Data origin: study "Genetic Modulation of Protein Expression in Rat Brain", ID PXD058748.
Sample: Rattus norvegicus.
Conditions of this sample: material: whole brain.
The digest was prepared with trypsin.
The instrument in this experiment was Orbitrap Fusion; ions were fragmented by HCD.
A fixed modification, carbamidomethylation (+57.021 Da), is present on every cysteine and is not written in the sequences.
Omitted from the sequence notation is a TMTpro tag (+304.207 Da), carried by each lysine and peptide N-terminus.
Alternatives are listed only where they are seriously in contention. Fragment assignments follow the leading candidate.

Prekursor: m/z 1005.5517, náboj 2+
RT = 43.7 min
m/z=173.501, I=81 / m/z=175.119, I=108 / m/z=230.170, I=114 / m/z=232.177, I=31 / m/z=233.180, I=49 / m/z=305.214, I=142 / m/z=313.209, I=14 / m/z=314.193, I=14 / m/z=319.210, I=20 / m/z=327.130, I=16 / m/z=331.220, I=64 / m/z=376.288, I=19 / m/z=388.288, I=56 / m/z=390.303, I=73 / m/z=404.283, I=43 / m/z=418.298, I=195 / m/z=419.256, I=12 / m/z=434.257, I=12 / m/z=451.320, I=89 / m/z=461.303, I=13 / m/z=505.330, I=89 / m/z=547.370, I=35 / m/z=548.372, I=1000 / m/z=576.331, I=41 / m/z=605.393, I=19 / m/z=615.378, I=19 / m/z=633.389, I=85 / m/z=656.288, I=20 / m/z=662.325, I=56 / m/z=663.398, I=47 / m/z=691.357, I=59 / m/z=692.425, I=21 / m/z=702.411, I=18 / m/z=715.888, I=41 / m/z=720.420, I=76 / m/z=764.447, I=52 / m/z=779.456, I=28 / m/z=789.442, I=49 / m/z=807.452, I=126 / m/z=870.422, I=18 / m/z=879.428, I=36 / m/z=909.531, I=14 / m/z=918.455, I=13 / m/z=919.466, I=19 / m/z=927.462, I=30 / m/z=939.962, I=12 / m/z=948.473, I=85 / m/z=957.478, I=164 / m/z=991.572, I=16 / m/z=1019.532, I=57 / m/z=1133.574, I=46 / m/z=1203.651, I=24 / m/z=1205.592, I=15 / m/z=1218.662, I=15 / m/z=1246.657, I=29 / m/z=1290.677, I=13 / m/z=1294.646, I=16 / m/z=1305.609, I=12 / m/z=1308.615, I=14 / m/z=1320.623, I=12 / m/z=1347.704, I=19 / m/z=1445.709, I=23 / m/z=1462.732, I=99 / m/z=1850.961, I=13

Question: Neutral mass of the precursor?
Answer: It is 2009.089 Da, since (m/z − 1.00728) × 2 gives that value.

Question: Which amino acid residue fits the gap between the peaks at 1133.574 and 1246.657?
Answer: With a residue mass of 113.084, leucine or isoleucine (L/I) matches the gap of 113.083.

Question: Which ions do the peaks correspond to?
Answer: 451.320 y1+; 548.372 y2+; 663.398 y3+; 764.447 y4+; 991.572 y6+; 1203.651 y8+; 1290.677 y9+; 418.298 b1+; 505.330 b2+; 633.389 b3+; 720.420 b4+; 807.452 b5+; 1019.532 b7+; 1133.574 b8+; 1246.657 b9+; 1347.704 b10+; 1462.732 b11+; 615.378 b3-H2O+; 702.411 b4-H2O+; 789.442 b5-H2O+; 1445.709 b11-NH3+; 390.303 a1+; 605.393 a3+; 692.425 a4+; 779.456 a5+; 1218.662 a9+; 327.130 internal-PDN; 656.288 internal-PDNITD; 305.214 tag ion

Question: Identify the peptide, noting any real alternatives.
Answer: LSQSSPDNITDPK
Conf.: 99%
Other possibilities: none found

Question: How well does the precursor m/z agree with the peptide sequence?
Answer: The error is -1.9 ppm, given a calculated m/z of 1005.5536.

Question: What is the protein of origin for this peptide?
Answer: Calmodulin-regulated spectrin-associated protein 2 (Camsap2, D4AEC2), residues 578 to 590.